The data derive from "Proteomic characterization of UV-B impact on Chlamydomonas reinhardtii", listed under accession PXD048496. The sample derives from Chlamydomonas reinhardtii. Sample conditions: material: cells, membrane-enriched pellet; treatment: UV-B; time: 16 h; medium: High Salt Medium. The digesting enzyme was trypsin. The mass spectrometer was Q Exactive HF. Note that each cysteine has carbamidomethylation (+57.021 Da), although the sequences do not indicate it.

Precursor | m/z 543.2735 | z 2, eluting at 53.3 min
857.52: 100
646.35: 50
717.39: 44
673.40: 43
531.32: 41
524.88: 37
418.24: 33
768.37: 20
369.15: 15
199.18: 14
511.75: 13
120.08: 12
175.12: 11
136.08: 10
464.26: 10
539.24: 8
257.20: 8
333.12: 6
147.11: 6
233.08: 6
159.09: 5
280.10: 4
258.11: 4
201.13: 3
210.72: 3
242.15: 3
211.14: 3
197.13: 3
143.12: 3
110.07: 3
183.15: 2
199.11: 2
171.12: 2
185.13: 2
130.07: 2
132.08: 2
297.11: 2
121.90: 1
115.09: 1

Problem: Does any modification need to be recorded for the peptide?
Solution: Yes, record cyclisation to pyroglutamate on the N-terminus.

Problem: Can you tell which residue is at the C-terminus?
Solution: The residue is arginine (R).

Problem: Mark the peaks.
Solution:
175.12 → y1
418.24 → y4
531.32 → y5
646.35 → y6
717.39 → y7
369.15 → b3
280.10 → b2-H2O
159.09 → W immonium

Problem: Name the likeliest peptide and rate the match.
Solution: (-17.03)-QWAADLGSVR, probability 0.99

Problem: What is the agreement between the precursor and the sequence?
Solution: By calculation the m/z is 543.2724, which means an error of +2.1 ppm.

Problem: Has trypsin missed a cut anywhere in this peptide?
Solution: None were missed.

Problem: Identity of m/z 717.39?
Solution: The peak at m/z 717.39 belongs to y7, i.e. the last 7 residues (ADLGSVR), charge 1+.

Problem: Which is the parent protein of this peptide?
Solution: CCHC-type domain-containing protein (CHLRE_02g095044v5, A0A2K3E1K2), residues 111 to 120; number of other genes with the same peptide: 2.